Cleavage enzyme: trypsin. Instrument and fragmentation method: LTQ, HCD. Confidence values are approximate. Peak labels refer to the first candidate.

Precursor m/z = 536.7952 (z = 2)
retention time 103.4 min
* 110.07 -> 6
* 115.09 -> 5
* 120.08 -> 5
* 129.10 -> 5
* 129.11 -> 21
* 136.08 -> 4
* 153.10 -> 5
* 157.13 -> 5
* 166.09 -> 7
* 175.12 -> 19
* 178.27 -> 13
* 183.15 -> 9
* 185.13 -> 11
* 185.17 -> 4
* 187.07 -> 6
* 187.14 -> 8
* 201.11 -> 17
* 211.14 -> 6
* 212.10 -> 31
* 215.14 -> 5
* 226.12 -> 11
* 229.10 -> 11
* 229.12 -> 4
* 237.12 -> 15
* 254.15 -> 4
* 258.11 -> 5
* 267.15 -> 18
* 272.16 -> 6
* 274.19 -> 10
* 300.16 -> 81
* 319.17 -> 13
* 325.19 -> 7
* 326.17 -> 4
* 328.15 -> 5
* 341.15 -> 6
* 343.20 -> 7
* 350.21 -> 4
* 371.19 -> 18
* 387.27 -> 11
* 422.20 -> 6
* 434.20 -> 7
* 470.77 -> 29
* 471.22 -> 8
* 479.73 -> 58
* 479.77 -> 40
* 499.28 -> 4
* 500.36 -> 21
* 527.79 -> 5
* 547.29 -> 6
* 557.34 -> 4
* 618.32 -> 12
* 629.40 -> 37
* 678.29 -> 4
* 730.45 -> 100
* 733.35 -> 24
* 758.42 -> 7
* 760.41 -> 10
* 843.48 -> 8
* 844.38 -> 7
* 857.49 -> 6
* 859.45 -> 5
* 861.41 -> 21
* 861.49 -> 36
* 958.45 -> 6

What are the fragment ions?
175.12 y1+ +R | 274.19 y2+ +V | 387.27 y3+ +I | 500.36 y4+ +L | 629.40 y5+ +E | 730.45 y6+ +T | 861.49 y7+ +M | 479.77 y8++ +P | 212.10 b3+ +GGP | 843.48 y7-H2O+ | 470.77 y8-H2O++ | 499.28 y9-H2O++ | 527.79 parent-H2O++

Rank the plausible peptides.
  GGPMTELIVR | near certain

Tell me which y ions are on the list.
y1, y2, y3, y4, y5, y6, y7 and y8.

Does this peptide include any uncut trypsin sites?
Missed sites: 0.